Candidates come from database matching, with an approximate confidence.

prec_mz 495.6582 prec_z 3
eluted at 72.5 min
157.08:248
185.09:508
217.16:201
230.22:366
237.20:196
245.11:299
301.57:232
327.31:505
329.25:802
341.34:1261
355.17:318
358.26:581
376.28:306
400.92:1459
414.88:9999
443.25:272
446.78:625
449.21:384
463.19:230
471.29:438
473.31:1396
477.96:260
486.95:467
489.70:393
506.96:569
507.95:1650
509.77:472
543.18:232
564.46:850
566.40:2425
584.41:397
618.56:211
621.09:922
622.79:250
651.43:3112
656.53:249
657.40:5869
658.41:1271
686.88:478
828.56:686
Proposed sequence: FPLLK[TMT6plex]PSPK[TMT6plex], 99%
Chemical formula: C67[13C]8H123N13[15N]2O15 | Calculated monoisotopic mass: 1483.9532 Da | Precursor mass error: -0.3 ppm | Share of listed intensity explained: 61% | Bonds covered: 6 of 8 | From protein: Isoleucine--tRNA ligase, mitochondrial (IARS2, Q9NSE4) | Residues: 273-281
What each peak is: a2 = 217.16 | b2 = 245.11 | y4^2 = 329.25 | y1 = 376.28 | b5^2 = 414.88 | b4 = 471.29 | y2 = 473.31 | b7^2 = 506.96 | y5^2 = 507.95 | y6^2 = 564.46 | y7^2 = 621.09 | y4 = 657.40 | y4 isotope = 658.41 | b5 = 828.56

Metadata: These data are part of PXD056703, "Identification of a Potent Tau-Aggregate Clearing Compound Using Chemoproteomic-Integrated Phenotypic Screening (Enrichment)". The sample was prepared from Homo sapiens. The sample: strain: SH-SY5Y; material: cell lysate; extract: streptavidin enrichment of probe-labelled proteins. Peptides were produced with trypsin as the protease. Mass spectrometer Orbitrap Fusion Lumos, fragmentation CID. Fragment masses are of low resolution, good to about 0.5 m/z.